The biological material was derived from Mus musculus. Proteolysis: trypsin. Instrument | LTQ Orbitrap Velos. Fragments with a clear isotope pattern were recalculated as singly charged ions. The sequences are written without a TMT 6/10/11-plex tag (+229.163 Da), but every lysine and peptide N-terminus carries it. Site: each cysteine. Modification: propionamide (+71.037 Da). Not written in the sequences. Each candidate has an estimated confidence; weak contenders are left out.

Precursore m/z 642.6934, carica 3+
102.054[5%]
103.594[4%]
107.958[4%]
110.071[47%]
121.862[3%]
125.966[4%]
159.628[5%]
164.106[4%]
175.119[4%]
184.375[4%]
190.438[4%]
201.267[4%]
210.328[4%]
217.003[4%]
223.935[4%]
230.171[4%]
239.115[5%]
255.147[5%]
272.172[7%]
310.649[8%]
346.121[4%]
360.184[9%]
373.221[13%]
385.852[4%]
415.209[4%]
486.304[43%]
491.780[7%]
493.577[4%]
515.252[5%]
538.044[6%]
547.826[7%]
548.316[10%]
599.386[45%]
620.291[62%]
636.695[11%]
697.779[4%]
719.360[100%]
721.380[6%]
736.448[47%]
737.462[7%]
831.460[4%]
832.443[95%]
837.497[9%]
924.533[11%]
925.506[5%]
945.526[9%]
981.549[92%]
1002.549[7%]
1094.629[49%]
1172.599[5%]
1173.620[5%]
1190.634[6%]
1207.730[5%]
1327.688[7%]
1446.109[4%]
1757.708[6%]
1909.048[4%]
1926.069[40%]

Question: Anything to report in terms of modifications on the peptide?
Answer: No, there is none to report.

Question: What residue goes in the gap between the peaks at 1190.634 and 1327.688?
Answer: With a residue mass of 137.059, histidine (H) matches the gap of 137.054.

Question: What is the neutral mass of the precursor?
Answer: The calculation (m/z − 1.00728) × 3 returns 1925.058 Da.

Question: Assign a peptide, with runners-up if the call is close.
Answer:
1) SCEVIIGSTHILTPR: 99%

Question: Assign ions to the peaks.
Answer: 102.05 = imm(E); 110.07 = imm(H); 175.12 = y1; 230.17 = tag ion; 239.12 = internal TH; 255.15 = y2-NH3; 272.17 = y2; 373.22 = y3; 486.30 = y4; 547.83 = y10++; 599.39 = y5; 620.29 = b3; 636.70 = p-H2O+++; 719.36 = b4; 736.45 = y6; 832.44 = b5; 837.50 = y7; 924.53 = y8; 945.53 = b6; 981.55 = y9; 1002.55 = b7; 1094.63 = y10; 1190.63 = b9; 1207.73 = y11; 1327.69 = b10; 1926.07 = p